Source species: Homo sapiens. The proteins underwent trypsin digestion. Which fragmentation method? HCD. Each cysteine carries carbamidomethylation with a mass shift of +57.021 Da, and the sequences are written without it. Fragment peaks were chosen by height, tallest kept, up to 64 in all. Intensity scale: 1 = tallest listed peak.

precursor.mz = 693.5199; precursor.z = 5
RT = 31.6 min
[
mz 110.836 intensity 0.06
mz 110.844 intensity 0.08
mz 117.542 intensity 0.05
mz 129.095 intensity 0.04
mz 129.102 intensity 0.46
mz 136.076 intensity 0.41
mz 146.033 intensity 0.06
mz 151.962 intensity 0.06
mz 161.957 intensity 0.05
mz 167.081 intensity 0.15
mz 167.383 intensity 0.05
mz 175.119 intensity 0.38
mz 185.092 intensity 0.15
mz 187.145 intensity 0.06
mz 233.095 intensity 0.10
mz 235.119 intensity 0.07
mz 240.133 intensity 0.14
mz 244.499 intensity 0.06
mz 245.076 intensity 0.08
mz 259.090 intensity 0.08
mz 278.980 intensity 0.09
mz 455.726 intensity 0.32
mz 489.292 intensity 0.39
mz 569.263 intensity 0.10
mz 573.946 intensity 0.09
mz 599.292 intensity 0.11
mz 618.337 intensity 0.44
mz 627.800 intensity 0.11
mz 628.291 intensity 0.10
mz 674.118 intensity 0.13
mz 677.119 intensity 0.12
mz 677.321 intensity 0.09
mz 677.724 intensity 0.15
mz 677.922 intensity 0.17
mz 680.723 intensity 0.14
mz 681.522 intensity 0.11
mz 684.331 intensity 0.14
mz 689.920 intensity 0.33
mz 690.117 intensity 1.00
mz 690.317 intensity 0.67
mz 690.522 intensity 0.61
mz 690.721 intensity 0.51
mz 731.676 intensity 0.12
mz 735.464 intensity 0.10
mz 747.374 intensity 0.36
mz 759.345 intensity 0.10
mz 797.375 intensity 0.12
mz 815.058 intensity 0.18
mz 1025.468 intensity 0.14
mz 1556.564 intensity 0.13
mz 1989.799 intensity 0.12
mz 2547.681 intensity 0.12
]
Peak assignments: p-NH3⁵⁺ 690.117, p-NH3⁵⁺ iso1 690.317, p-NH3⁵⁺ iso2 690.522, p-NH3⁵⁺ iso3 690.721, y4 618.337, Imm-Y 136.076, y3 489.292, y1 175.119, y5 747.374, p-H2O⁵⁺ 689.920, y6²⁺ 455.726, y10²⁺ 684.331, p-CH4SO⁵⁺ 680.723, y7 1025.468, y12-H2O²⁺ 797.375, b5-H2O 599.292, y9²⁺ 627.800, a2 233.095, DE internal 245.076, EE internal 259.090, PH internal 235.119
Top candidate: EMEKVEEM(ox)PHKPQKDEDLTQDYEEWKR
Assignment confidence: fair
Other possibilities: EM(ox)EKVEEMPHKPQKDEDLTQDYEEWKR - speculative
The peaks do not settle the modification site.
Protein match: Origin recognition complex subunit 6 (ORC6, Q9Y5N6)
Species: Homo sapiens
Neutral mass: 3462.563 Da